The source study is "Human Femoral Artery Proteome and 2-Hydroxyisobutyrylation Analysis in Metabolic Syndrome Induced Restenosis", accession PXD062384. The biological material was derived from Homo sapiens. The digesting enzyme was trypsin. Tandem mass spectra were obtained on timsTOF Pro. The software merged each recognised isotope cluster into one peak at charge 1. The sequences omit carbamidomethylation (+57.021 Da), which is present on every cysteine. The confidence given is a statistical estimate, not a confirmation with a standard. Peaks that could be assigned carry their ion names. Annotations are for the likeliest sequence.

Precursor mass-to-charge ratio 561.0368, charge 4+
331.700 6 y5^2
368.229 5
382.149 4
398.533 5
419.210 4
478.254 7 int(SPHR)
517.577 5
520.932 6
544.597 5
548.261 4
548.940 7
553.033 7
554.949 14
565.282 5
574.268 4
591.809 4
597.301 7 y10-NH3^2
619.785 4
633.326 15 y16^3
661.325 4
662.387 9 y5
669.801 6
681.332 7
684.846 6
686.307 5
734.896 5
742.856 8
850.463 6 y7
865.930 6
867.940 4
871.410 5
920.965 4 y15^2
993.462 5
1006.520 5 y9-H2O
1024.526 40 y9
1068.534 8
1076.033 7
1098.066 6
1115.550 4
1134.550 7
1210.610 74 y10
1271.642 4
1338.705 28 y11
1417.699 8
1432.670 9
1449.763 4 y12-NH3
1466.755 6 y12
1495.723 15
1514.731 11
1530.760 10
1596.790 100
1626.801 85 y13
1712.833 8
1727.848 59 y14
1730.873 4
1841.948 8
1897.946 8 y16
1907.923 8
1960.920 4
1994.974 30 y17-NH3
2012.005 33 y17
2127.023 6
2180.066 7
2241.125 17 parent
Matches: {"TKNGITCQKWSSTSPHRPR": "99%"}
Precursor mass error: -2.3 ppm | From protein: Plasminogen (PLG, P00747) | Location: 118-136 | Measured neutral mass: 2240.118 Da